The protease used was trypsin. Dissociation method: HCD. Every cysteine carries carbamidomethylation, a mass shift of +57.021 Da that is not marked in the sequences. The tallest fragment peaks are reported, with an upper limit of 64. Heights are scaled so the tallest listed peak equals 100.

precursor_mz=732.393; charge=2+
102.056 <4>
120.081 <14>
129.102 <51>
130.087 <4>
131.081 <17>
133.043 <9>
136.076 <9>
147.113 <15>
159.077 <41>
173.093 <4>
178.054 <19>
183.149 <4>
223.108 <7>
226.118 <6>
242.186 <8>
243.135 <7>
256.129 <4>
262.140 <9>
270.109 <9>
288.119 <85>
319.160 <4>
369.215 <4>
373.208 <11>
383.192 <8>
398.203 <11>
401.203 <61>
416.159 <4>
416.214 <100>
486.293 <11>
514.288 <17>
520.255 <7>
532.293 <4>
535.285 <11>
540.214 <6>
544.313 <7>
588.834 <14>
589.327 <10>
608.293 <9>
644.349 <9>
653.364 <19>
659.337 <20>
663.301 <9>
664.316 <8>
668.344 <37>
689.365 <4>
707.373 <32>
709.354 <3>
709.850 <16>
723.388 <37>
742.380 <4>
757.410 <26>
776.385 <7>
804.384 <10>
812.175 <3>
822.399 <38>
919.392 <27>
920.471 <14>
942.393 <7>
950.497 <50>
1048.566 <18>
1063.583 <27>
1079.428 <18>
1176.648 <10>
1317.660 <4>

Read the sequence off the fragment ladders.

The precursor at m/z 732.393 with charge 2+ has a neutral mass of 1462.771 Da.

y series, read from the C-terminus, starting from water plus a proton (19.018):
y1 147.113: +128.095 = K
y2 262.140: +115.027 = D
y3 319.160: +57.020 = G
y4 416.214: +97.054 = P
y5 544.313: +128.099 = K
y6 707.373: +163.060 = Y
y7 822.399: +115.026 = D
y8 950.497: +128.098 = K
y9 1063.583: +113.086 = L/I
Last y -> MH+ (whole peptide): 400.20 = an unresolved gap

b ladder from the N-terminus, baseline proton = 1.007:
b2 159.077: +158.070 = tentatively A + S, or G + T, order unknown
b3 288.119: +129.042 = E
b4 401.203: +113.084 = L/I
b5 514.288: +113.085 = L/I
b7 757.410: +243.122 = tentatively D + K, or R + S, order unknown
b8 920.471: +163.061 = Y
b9 1048.566: +128.095 = K
b? 1317.660: +269.094 = an unresolved gap
Delta (MH+ - H2O - last b): 128.11 = K

Putting the steps together: [158.070]ELLKDYKPGDK. This is not a full sequence. Mass does not tell L from I, so L stands for either.

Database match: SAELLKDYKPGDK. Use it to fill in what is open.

158.070: SA, 158.069 by calculation
Total: 1462.767 Da calculated, 1462.771 Da from the precursor.

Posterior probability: 99%
Interpreted peaks: 102.056 (imm. E); 129.102 (y(1)-H2O); 130.087 (y(1)-NH3); 131.081 (a(2)); 136.076 (imm. Y); 147.113 (y(1)); 159.077 (b(2)); 242.186 (int(LK)); 243.135 (int(EL)); 262.140 (y(2)); 270.109 (b(3)-H2O); 288.119 (b(3)); 319.160 (y(3)); 373.208 (a(4)); 383.192 (b(4)-H2O); 398.203 (y(4)-H2O); 401.203 (b(4)); 416.214 (y(4)); 486.293 (a(5)); 514.288 (b(5)); 532.293 (y(9)++); 535.285 (int(KDYK)); 544.313 (y(5)); 588.834 (y(10)++); 644.349 (y(11)-H2O++); 659.337 (b(12)++); 689.365 (y(6)-H2O); 707.373 (y(6)); 723.388 (precursor-H2O++); 757.410 (b(7)); 804.384 (y(7)-H2O); 822.399 (y(7)); 920.471 (b(8)); 950.497 (y(8)); 1048.566 (b(9)); 1063.583 (y(9)); 1317.660 (b(12))